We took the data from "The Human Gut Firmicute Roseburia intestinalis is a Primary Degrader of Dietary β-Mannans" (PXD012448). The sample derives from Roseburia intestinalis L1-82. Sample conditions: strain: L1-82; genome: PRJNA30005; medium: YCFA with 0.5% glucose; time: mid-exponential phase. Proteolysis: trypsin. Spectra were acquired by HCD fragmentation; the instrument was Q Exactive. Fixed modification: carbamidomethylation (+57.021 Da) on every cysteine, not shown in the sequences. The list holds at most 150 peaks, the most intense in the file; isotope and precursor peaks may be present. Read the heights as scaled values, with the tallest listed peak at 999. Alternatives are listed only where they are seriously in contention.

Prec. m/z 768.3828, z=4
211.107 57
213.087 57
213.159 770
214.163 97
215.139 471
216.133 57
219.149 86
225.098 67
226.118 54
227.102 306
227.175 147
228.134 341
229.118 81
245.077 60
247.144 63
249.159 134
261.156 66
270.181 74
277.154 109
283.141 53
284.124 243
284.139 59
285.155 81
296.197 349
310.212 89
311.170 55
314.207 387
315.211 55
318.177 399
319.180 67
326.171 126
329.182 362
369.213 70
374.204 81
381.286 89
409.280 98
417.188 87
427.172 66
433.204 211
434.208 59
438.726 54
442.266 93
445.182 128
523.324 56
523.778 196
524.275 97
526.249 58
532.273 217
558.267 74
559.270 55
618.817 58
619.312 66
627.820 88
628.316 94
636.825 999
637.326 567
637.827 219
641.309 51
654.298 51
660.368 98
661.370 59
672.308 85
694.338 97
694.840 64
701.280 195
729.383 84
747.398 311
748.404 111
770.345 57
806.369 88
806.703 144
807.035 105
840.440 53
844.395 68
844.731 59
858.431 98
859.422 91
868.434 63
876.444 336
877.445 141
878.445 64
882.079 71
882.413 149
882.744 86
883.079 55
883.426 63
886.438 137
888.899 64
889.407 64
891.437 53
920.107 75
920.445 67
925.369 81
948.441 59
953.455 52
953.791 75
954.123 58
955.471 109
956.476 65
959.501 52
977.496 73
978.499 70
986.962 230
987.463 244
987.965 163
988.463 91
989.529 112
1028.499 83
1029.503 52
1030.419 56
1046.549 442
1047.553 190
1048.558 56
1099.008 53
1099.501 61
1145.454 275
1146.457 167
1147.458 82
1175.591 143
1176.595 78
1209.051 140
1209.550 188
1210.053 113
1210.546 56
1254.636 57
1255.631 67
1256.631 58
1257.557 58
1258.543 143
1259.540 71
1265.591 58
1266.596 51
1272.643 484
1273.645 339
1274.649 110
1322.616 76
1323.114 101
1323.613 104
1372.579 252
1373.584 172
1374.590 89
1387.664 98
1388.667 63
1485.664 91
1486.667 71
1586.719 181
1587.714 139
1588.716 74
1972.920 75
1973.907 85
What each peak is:
211.107	internal VE-H2O
213.087	internal DP
213.159	b2
214.163	b2 isotope
215.139	internal LT
216.133	internal SK
225.098	internal SH
227.102	internal PE
228.134	internal LN
229.118	internal VE
245.077	internal ED
261.156	y2
284.124	internal PEG
285.155	internal NLG
296.197	b3-H2O
311.170	internal TLN-H2O
314.207	b3
315.211	b3 isotope
318.177	y3
319.180	y3 isotope
326.171	internal PVE
329.182	internal TLN
374.204	y7^2+
409.280	b4-H2O
433.204	y4
434.208	y4 isotope
438.726	y8^2+
442.266	internal LTLN
445.182	internal GYSH
523.324	b5-H2O
523.778	y10^2+
524.275	y10^2+ isotope
526.249	internal PEGLE
532.273	y5
627.820	y12-H2O^2+
628.316	y12-NH3^2+
636.825	y12^2+
637.326	y12^2+ isotope
637.827	y12^2+ 2nd isotope
660.368	y6
661.370	y6 isotope
694.338	y13^2+
694.840	y13^2+ isotope
701.280	internal PVEMED
729.383	y7-H2O
747.398	y7
748.404	y7 isotope
806.369	y22^3+
806.703	y22^3+ isotope
807.035	y22^3+ 2nd isotope
858.431	y8-H2O
859.422	y8-NH3
876.444	y8
877.445	y8 isotope
878.445	y8 2nd isotope
882.079	y24^3+
882.413	y24^3+ isotope
882.744	y24^3+ 2nd isotope
883.079	y24^3+ 3rd isotope
888.899	y16^2+
889.407	y16^2+ isotope
953.455	y26^3+
953.791	y26^3+ isotope
954.123	y26^3+ 2nd isotope
986.962	y18^2+
987.463	y18^2+ isotope
987.965	y18^2+ 2nd isotope
988.463	y18^2+ 3rd isotope
989.529	y9
1046.549	y10
1047.553	y10 isotope
1048.558	y10 2nd isotope
1099.008	y20^2+
1099.501	y20^2+ isotope
1175.591	y11
1176.595	y11 isotope
1209.051	y22^2+
1209.550	y22^2+ isotope
1210.053	y22^2+ 2nd isotope
1210.546	y22^2+ 3rd isotope
1254.636	y12-H2O
1255.631	y12-H2O isotope
1256.631	y12-H2O 2nd isotope
1265.591	y23^2+
1272.643	y12
1273.645	y12 isotope
1274.649	y12 2nd isotope
1322.616	y24^2+
1323.114	y24^2+ isotope
1323.613	y24^2+ 2nd isotope
1387.664	y13
1388.667	y13 isotope
1972.920	y18
1973.907	y18 isotope
Proposed peptide: VLTLNLGYSHPVEMEDPEGLESKVDGNK
Confidence in the match: confident
Lower-ranked matches: none
Mods: none; Calculated mass: 3069.4965 Da; Precursor error: +1.8 ppm; Protein's organism: Roseburia intestinalis; Observed mass: 3069.502 Da